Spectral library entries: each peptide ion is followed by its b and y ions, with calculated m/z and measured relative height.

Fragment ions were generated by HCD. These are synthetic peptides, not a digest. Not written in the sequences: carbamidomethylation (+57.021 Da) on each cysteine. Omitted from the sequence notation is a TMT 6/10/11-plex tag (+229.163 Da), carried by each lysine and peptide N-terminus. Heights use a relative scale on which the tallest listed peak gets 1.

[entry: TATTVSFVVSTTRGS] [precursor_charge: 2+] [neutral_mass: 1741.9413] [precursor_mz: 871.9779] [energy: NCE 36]
| m/z | height | Annotation |
| :--- | :--- | :--- |
| 319.172 | 0.12 | y3 |
| 331.218 | 1.00 | b1 |
| 402.255 | 0.79 | b2 |
| 420.220 | 0.16 | y4 |
| 503.303 | 0.59 | b3 |
| 521.268 | 0.12 | y5 |
| 604.350 | 0.68 | b4 |
| 608.300 | 0.27 | y6 |
| 703.419 | 0.61 | b5 |
| 707.368 | 0.27 | y7 |
| 790.451 | 0.56 | b6 |
| 790.946 | 0.42 | b13^2 |
| 806.437 | 0.28 | y8 |
| 819.457 | 0.22 | b14^2 |
| 937.519 | 0.51 | b7 |
| 953.505 | 0.26 | y9 |
| 1036.588 | 0.49 | b8 |
| 1040.537 | 0.55 | y10 |
| 1135.656 | 0.20 | b9 |
| 1139.605 | 0.27 | y11 |
| 1222.688 | 0.10 | b10 |
| 1240.653 | 0.25 | y12 |
| 1341.701 | 0.23 | y13 |
| 1412.738 | 0.30 | y14 |

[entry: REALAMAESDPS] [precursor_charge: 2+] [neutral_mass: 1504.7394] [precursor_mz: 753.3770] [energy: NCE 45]
| m/z | height | Annotation |
| :--- | :--- | :--- |
| 203.103 | 1.00 | y2 |
| 318.130 | 0.03 | y3 |
| 386.271 | 0.10 | b1 |
| 451.260 | 0.33 | b6^2 |
| 486.779 | 0.13 | b7^2 |
| 515.314 | 0.05 | b2 |
| 551.300 | 0.11 | b8^2 |
| 586.351 | 0.07 | b3 |
| 594.816 | 0.02 | b9^2 |
| 652.329 | 0.02 | b10^2 |
| 699.435 | 0.14 | b4 |
| 770.472 | 0.26 | b5 |
| 901.513 | 0.13 | b6 |
| 972.550 | 0.04 | b7 |
| 1101.592 | 0.04 | b8 |
| 1303.651 | 0.03 | b10 |

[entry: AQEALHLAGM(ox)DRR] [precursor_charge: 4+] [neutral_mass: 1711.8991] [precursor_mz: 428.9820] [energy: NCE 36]
| m/z | height | Annotation |
| :--- | :--- | :--- |
| 166.114 | 0.33 | y2^2 |
| 175.119 | 0.32 | y1 |
| 223.627 | 0.04 | y3^2 |
| 301.207 | 0.26 | b1 |
| 324.500 | 0.18 | y8^3 |
| 325.656 | 0.01 | y5^2 |
| 331.220 | 0.21 | y2 |
| 361.174 | 0.12 | y6^2 |
| 362.194 | 0.01 | y9^3 |
| 385.873 | 0.01 | y10^3 |
| 417.716 | 0.23 | y7^2 |
| 429.266 | 0.48 | b2 |
| 440.248 | 0.13 | b6^2 |
| 446.247 | 0.05 | y3 |
| 486.246 | 0.10 | y8^2 |
| 496.790 | 0.03 | b7^2 |
| 532.309 | 0.03 | b8^2 |
| 542.788 | 0.03 | y9^2 |
| 558.308 | 1.00 | b3 |
| 560.819 | 0.02 | b9^2 |
| 629.346 | 0.91 | b4 |
| 721.341 | 0.01 | y6 |
| 742.430 | 0.43 | b5 |
| 879.489 | 0.01 | b6 |

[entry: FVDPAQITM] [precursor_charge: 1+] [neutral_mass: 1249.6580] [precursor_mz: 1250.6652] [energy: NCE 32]
| m/z | height | Annotation |
| :--- | :--- | :--- |
| 377.239 | 0.15 | b1 |
| 476.307 | 0.13 | b2 |
| 591.334 | 1.00 | b3 |
| 660.339 | 0.03 | y6 |
| 688.387 | 0.03 | b4 |
| 759.424 | 0.13 | b5 |
| 887.482 | 0.35 | b6 |
| 1000.567 | 0.15 | b7 |
| 1101.614 | 0.05 | b8 |

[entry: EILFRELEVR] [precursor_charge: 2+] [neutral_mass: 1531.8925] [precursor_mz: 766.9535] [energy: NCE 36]
| m/z | height | Annotation |
| :--- | :--- | :--- |
| 175.119 | 0.46 | y1 |
| 274.187 | 0.94 | y2 |
| 359.213 | 0.25 | b1 |
| 472.297 | 0.15 | b2 |
| 509.300 | 0.05 | b6^2 |
| 516.314 | 0.14 | y4 |
| 585.381 | 0.16 | b3 |
| 587.851 | 0.30 | y9^2 |
| 630.363 | 0.29 | b8^2 |
| 645.357 | 0.12 | y5 |
| 679.898 | 0.16 | b9^2 |
| 732.449 | 0.12 | b4 |
| 888.550 | 0.09 | b5 |
| 1017.593 | 0.12 | b6 |
| 1130.677 | 0.06 | b7 |
| 1174.694 | 0.09 | y9 |
| 1259.720 | 1.00 | b8 |
| 1358.788 | 0.33 | b9 |

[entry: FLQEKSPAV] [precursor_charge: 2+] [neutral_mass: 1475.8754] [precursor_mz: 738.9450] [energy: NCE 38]
| m/z | height | Annotation |
| :--- | :--- | :--- |
| 189.123 | 0.04 | y2 |
| 286.176 | 0.22 | y3 |
| 373.208 | 0.07 | y4 |
| 377.239 | 0.99 | b1 |
| 490.323 | 0.51 | b2 |
| 552.845 | 0.66 | b5^2 |
| 596.361 | 1.00 | b6^2 |
| 618.381 | 0.41 | b3 |
| 644.887 | 0.09 | b7^2 |
| 680.405 | 0.55 | b8^2 |
| 730.466 | 0.50 | y5 |
| 747.424 | 0.40 | b4 |
| 859.509 | 0.19 | y6 |
| 987.567 | 0.21 | y7 |
| 1100.651 | 0.23 | y8 |
| 1104.682 | 0.06 | b5 |
| 1191.714 | 0.05 | b6 |

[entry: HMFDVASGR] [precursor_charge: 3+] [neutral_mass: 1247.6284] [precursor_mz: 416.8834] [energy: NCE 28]
| m/z | height | Annotation |
| :--- | :--- | :--- |
| 175.119 | 0.07 | y1 |
| 184.118 | 0.05 | b1^2 |
| 195.608 | 0.01 | y4^2 |
| 232.140 | 0.05 | y2 |
| 245.143 | 0.02 | y5^2 |
| 249.638 | 0.08 | b2^2 |
| 319.172 | 0.32 | y3 |
| 323.173 | 0.06 | b3^2 |
| 367.229 | 0.80 | b1 |
| 380.686 | 1.00 | b4^2 |
| 390.210 | 0.82 | y4 |
| 430.220 | 0.04 | b5^2 |
| 465.739 | 0.01 | b6^2 |
| 489.278 | 0.37 | y5 |
| 498.270 | 0.48 | b2 |
| 604.305 | 0.49 | y6 |
| 645.338 | 0.06 | b3 |
| 751.373 | 0.12 | y7 |
| 760.365 | 0.35 | b4 |
| 859.433 | 0.02 | b5 |